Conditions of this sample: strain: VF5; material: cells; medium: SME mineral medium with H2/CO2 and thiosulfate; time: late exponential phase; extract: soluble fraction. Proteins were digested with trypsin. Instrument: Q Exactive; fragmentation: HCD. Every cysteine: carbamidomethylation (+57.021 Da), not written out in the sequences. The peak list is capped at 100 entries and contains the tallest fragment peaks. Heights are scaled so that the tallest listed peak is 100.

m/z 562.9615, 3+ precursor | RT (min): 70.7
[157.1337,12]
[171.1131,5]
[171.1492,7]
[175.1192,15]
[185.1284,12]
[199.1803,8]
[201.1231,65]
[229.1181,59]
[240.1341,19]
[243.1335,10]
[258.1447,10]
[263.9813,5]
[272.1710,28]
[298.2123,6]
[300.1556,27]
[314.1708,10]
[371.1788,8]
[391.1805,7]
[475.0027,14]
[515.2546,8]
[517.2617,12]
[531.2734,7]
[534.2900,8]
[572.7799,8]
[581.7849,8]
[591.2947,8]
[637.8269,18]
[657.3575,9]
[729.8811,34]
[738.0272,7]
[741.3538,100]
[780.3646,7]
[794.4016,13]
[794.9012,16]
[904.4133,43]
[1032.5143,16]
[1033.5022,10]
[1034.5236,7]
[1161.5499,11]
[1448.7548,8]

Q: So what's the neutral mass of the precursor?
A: 1685.863 Da, found by subtracting 1.00728 from the m/z and multiplying the difference by 3.

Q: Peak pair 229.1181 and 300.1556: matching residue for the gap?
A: Difference 71.0375, in line with alanine (A) (residue mass 71.0371).

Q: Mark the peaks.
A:
175.1192: y1
272.1710: y2
515.2546: y4
741.3538: y6
371.1788: y6++
904.4133: y7
1032.5143: y8
1161.5499: y9
637.8269: y10++
729.8811: y12++
794.4016: y13++
229.1181: b2
300.1556: b3
201.1231: a2
157.1337: int. AL-CO
185.1284: int. AL
240.1341: int. EK-H2O
243.1335: int. LE
258.1447: int. EK
298.2123: int. ALL
314.1708: int. EAL
534.2900: int. LEKY
794.9012: y13++ isotope

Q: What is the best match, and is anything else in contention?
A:
- VEALLEKYPENEPR	0.99

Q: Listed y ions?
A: y1, y2, y4, y6, y7, y8, y9, y10, y12 and y13.

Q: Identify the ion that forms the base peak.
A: The peak at m/z 741.3538 belongs to y6, i.e. the last 6 residues (PENEPR), charge 1+.

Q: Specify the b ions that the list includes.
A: b2 and b3.

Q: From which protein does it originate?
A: Glutamate synthase [NADPH] large chain (gltB, O67512), residues 1199 to 1212.